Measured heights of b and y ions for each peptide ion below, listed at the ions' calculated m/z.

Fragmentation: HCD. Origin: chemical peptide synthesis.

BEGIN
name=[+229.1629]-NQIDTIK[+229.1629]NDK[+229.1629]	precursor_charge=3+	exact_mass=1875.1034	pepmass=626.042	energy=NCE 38
#m/z;RelativeIntensity;Annotation
344.21;33;b1
376.28;92;y1
472.27;34;b2
481.81;18;y4²⁺
491.30;10;y2
538.35;10;y5²⁺
585.36;16;b3
588.87;100;y6²⁺
605.35;28;y3
636.39;15;b7²⁺
646.38;17;y7²⁺
693.41;9;b8²⁺
700.38;65;b4
702.93;15;y8²⁺
750.92;38;b9²⁺
766.96;14;y9²⁺
801.43;16;b5
914.51;7;b6
962.60;7;y4
1291.76;3;y7
END

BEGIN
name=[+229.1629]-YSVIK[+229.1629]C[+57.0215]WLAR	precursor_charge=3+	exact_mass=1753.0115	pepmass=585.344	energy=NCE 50
#m/z;RelativeIntensity;Annotation
175.12;100;y1
246.16;15;y2
359.24;11;y3
393.23;33;b1
480.27;74;b2
525.34;31;b5²⁺
545.32;13;y4
579.33;69;b3
605.36;9;b6²⁺
692.42;34;b4
705.35;13;y5
1062.61;2;y6
1175.69;2;y7
END

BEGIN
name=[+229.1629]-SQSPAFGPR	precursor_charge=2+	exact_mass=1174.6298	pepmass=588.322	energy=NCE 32
#m/z;RelativeIntensity;Annotation
175.12;32;y1
272.17;11;y2
317.20;41;b1
329.19;16;y3
445.26;36;b2
476.26;11;y4
532.29;62;b3
547.30;3;y5
629.35;4;b4
644.35;49;y6
700.38;98;b5
731.38;39;y7
847.45;100;b6
859.44;46;y8
904.47;84;b7
END

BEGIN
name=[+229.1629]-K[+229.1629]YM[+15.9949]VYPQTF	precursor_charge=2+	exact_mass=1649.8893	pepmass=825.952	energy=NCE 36
#m/z;RelativeIntensity;Annotation
166.09;25;y1
267.13;15;y2
395.19;5;y3
492.25;38;y4
498.80;74;b4²⁺
580.33;100;b5²⁺
587.43;55;b1
628.86;5;b6²⁺
655.31;8;y5
692.89;15;b7²⁺
743.41;3;b8²⁺
750.49;42;b2
897.53;29;b3
996.60;23;b4
1159.66;20;b5
END

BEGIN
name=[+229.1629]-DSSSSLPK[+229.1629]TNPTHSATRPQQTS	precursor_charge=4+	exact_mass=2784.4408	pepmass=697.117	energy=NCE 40
#m/z;RelativeIntensity;Annotation
106.05;4;y1
207.10;5;y2
335.16;2;y3
345.20;15;b1
432.23;6;b2
519.26;13;b3
556.78;12;y10²⁺
560.27;11;y5
604.33;4;b13³⁺
606.29;17;b4
607.30;4;y11²⁺
630.86;30;b8²⁺
633.34;4;b14³⁺
655.83;3;y12²⁺
681.39;19;b9²⁺
693.33;69;b5
738.41;100;b10²⁺
786.94;5;b11²⁺
806.41;36;b6
817.42;13;y7
817.77;4;b19³⁺
837.46;23;b12²⁺
888.45;29;y8
975.49;70;y9
990.53;9;y16²⁺
1112.54;32;y10
1213.59;6;y11
1310.64;7;y12
END